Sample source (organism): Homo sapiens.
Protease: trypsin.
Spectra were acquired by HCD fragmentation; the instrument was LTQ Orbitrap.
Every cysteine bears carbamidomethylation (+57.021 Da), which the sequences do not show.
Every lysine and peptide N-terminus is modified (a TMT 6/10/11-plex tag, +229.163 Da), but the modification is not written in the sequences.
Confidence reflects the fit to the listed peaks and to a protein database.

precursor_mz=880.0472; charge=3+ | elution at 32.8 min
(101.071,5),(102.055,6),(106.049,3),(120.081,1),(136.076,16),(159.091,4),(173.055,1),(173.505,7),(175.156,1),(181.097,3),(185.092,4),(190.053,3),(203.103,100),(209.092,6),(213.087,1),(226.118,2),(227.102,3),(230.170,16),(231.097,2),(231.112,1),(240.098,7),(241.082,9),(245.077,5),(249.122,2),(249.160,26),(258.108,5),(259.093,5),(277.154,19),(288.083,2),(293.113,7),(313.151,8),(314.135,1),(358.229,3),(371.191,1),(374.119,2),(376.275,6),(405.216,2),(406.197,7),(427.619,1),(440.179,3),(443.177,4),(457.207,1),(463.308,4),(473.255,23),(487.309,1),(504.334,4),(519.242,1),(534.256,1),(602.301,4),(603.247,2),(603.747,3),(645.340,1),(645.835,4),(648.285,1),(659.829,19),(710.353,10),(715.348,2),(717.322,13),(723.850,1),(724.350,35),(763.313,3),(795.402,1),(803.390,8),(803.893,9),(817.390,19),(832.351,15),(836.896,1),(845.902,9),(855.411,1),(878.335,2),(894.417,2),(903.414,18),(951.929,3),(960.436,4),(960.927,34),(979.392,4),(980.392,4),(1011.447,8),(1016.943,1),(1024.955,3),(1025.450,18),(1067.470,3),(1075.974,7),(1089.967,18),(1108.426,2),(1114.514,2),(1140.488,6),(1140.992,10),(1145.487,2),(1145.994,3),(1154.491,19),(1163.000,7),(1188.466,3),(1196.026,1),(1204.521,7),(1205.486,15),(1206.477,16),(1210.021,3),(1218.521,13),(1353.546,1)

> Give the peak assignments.
101.071: immonium Q, 102.055: immonium E, 106.049: y(1), 159.091: immonium W, 173.055: internal GD, 185.092: y(2)-H2O, 203.103: y(2), 226.118: internal QP, 230.170: whole tag, 231.097: internal EE-CO, 240.098: internal EQ-H2O, 241.082: internal EE-H2O, 245.077: internal DE, 258.108: internal EQ, 259.093: internal EE, 288.083: internal GDD, 313.151: y(3)-H2O, 314.135: y(3)-NH3, 358.229: b(2), 374.119: internal DEE, 443.177: y(4)-NH3, 473.255: b(3), 487.309: internal EK, 602.301: b(4), 659.829: b(8)++, 715.348: b(9)-H2O++, 717.322: b(5), 724.350: b(9)++, 817.390: b(10)++, 832.351: b(6), 836.896: b(11)-H2O++, 845.902: b(11)++, 894.417: b(12)-H2O++, 903.414: b(12)++, 951.929: b(13)-H2O++, 960.927: b(13)++, 1016.943: b(14)-NH3++, 1025.450: b(14)++, 1089.967: b(15)++, 1145.487: b(16)-H2O++, 1145.994: b(16)-H2O++ 13C, 1154.491: b(16)++, 1218.521: b(17)++

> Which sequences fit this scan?
GADEDDEKEWGDDEEEQPS (99%)

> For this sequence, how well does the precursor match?
That is an error of -1.7 ppm, since the calculated m/z is 880.0487.

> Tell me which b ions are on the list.
b2, b3, b4, b5, b6, b8, b9, b10, b11, b12, b13, b14, b15, b16 and b17.